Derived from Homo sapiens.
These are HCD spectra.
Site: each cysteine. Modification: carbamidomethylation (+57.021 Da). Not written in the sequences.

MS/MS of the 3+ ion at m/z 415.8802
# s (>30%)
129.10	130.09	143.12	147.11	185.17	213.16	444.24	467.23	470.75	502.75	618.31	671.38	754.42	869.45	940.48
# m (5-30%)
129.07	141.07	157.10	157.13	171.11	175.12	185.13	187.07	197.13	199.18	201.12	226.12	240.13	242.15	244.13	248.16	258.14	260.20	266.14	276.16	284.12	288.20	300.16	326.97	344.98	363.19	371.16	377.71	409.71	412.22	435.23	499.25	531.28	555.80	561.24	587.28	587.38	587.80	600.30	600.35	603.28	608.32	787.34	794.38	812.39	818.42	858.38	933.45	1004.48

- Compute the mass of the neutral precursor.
  1244.619 Da, found by subtracting 1.00728 from the m/z and multiplying the difference by 3.

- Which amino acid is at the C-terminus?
  Lysine, i.e. K.

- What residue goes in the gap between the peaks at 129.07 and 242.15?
  It works out to 113.08, which fits leucine or isoleucine (L/I) (residue mass 113.08).

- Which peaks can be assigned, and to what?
  129.07: b2 | 129.10: y1-H2O | 130.09: y1-NH3 | 147.11: y1 | 242.15: b3 | 258.14: y2-H2O | 276.16: y2 | 300.16: internal LAD | 377.71: y7-CH4SO++ | 409.71: y7++ | 435.23: y8-CH4SO++ | 444.24: y4 | 467.23: y8++ | 470.75: y9-CH4SO++ | 502.75: y9++ | 555.80: y11-CH4SO++ | 587.80: y11++ | 600.35: y5 | 671.38: y6 | 754.42: y7-CH4SO | 818.42: y7 | 869.45: y8-CH4SO | 933.45: y8 | 940.48: y9-CH4SO | 1004.48: y9

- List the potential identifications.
  AGLADM(+15.99)ARPAEK (firm, 99%)

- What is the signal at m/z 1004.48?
  m/z 1004.48 = y9; the last 9 residues (ADMARPAEK), charge 1+.

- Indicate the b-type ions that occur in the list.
  b2 and b3.

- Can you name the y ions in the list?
  y1, y2, y4, y5, y6, y7, y8, y9 and y11.

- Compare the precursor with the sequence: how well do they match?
  The mass error is +0.4 ppm, as the calculated m/z is 415.8801.